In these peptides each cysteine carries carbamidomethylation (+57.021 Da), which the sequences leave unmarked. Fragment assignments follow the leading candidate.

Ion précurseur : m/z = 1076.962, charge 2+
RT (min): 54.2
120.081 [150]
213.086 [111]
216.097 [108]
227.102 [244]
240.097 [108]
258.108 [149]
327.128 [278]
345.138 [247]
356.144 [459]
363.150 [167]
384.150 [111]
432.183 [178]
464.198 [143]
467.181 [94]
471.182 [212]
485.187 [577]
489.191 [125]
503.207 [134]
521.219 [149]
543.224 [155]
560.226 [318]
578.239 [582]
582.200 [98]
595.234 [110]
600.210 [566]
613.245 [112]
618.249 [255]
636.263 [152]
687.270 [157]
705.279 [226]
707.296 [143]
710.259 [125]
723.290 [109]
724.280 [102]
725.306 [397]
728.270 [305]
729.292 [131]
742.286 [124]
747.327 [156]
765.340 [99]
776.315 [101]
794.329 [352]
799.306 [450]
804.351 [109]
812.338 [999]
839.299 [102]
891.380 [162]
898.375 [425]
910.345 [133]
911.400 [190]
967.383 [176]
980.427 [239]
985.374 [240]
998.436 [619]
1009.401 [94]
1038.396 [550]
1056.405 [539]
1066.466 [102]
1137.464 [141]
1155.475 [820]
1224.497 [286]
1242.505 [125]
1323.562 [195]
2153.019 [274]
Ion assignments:
363.150: y4
464.198: y5 +T
521.219: y6 +G
578.239: y7 +G
725.306: y8 +F
812.338: y9 +S
911.400: y10 +V
998.436: y11 +S
258.108: b2 +EQ
613.245: b5 +PEE
742.286: b6 +E
985.374: b8 +DQ
1056.405: b9 +A
1155.475: b10 +V
1242.505: b11 +S
216.097: y3-H2O
345.138: y4-H2O
503.207: y6-H2O
560.226: y7-H2O
707.296: y8-H2O
794.329: y9-H2O
980.427: y11-H2O
240.097: b2-H2O
467.181: b4-NH3
595.234: b5-H2O
724.280: b6-H2O
839.299: b7-H2O
1038.396: b9-H2O
1137.464: b10-H2O
1224.497: b11-H2O
1323.562: b12-H2O
227.102: int. PE
356.144: int. PEE
485.187: int. PEEE
600.210: int. PEEED
728.270: int. PEEEDQ
120.081: imm(F)
Peptide: EQPEEEDQAVSVSFGGTEGSA
Confidence: high
Mods: none | Chemical formula: C88H133N23O40 | Calculated mass: 2151.9080 Da | Share of listed intensity explained: 70% | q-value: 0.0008 | Observed mass: 2151.909 Da | Residues the ladder does not order: E1-Q2, P3-E5, D7-Q8, E18-A21

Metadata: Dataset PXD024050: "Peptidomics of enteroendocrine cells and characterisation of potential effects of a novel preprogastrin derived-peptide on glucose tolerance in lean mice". The biological material was derived from Mus musculus. The peptides were not produced by a protease digestion step. What were the spectra measured on? Q Exactive.